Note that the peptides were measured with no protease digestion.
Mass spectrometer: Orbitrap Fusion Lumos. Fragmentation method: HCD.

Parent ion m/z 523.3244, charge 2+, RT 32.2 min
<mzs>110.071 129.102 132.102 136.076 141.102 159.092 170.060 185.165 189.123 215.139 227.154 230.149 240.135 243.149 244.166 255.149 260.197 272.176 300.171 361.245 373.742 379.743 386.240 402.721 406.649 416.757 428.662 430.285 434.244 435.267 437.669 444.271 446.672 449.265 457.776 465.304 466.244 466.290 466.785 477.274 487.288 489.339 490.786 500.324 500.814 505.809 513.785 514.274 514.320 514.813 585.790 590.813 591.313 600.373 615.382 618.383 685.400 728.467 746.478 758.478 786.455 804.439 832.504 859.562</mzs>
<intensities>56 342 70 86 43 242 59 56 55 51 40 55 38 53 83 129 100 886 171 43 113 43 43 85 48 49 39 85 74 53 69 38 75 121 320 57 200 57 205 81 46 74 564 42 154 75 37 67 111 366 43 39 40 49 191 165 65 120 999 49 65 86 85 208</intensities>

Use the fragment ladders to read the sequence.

The precursor ion at m/z 523.3244 carries charge 2+, so its neutral mass is 1044.634 Da.

Start at 19.018 (water plus a proton) and follow the y series from the C-terminus:
y1 132.102: +113.084 = L/I
y2 260.197: +128.095 = K
y3 361.245: +101.048 = T
y4 489.339: +128.094 = K
y5 618.383: +129.044 = E
y6 746.478: +128.095 = K
y7 859.562: +113.084 = L/I
From the last y ion to the whole peptide (MH+): 186.08 = W

In the b series, reading runs from the N-terminus and begins at a proton (1.007):
b2 300.171: +299.164 = a gap that fits L/I + W (order open)
b ion 685.400: +385.229 = an unread stretch
b ion 786.455: +101.055 = T
From the last b ion to the whole peptide (MH+, less water): 241.18 = a gap that fits K + L/I (order open)

Record: peptide WIKEKTKL, matched; mass 1044.633 Da, calculated. The ladders do not distinguish L from I.

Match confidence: 0.99
Assignments:
132.102: y1
159.092: Imm-W
230.149: internal KT
260.197: y2
272.176: a2
300.171: b2
361.245: y3
373.742: y6²⁺
386.240: internal KEK
430.285: y7²⁺
449.265: b7-NH3²⁺
457.776: b7²⁺
487.288: internal KEKT
489.339: y4
514.320: parent-H2O²⁺
514.813: parent-NH3²⁺
600.373: y5-H2O
618.383: y5
685.400: b5
728.467: y6-H2O
746.478: y6
786.455: b6
859.562: y7